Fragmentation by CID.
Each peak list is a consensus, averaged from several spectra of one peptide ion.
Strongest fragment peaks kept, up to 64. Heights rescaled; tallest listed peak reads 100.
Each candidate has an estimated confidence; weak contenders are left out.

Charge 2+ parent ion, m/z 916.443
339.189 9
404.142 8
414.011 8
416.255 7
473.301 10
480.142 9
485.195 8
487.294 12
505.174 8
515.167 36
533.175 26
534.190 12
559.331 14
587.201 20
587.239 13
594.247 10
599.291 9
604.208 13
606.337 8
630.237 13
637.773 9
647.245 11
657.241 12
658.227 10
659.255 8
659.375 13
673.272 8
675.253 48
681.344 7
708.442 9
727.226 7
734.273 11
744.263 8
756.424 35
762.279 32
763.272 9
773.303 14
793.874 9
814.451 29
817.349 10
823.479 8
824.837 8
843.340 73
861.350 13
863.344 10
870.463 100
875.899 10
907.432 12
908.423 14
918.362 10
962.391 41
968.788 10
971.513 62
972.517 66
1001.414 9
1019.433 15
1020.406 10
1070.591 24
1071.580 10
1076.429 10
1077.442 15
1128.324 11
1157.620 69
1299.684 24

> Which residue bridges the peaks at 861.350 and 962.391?
The residue mass of threonine (T) is 101.048, which matches the gap of 101.041.

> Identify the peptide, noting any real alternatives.
SGGDSEAASVTGGPTAAQLR
Estimated probability: 99%

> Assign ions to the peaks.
{"404.142": "b5", "416.255": "y3", "487.294": "y4", "505.174": "a6", "515.167": "b6-H2O", "533.175": "b6", "604.208": "b7", "647.245": "a8", "657.241": "b8-H2O", "659.375": "y6", "675.253": "b8", "744.263": "b9-H2O", "756.424": "y7", "762.279": "b9", "763.272": "b9 isotope", "843.340": "b10-H2O", "861.350": "b10", "870.463": "y9", "907.432": "parent-H2O 2+", "962.391": "b11", "971.513": "y10", "972.517": "y10 isotope", "1001.414": "b12-H2O", "1019.433": "b12", "1070.591": "y11", "1071.580": "y11 isotope", "1076.429": "b13", "1157.620": "y12", "1299.684": "y14"}

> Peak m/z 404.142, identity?
That peak, m/z 404.142, is b5: the first 5 residues (SGGDS), charge 1+.

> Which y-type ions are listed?
y3, y4, y6, y7, y9, y10, y11, y12 and y14.

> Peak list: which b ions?
b5, b6, b7, b8, b9, b10, b11, b12 and b13.

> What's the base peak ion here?
The m/z 870.463 peak is y9, meaning the last 9 residues (GGPTAAQLR), charge 1+.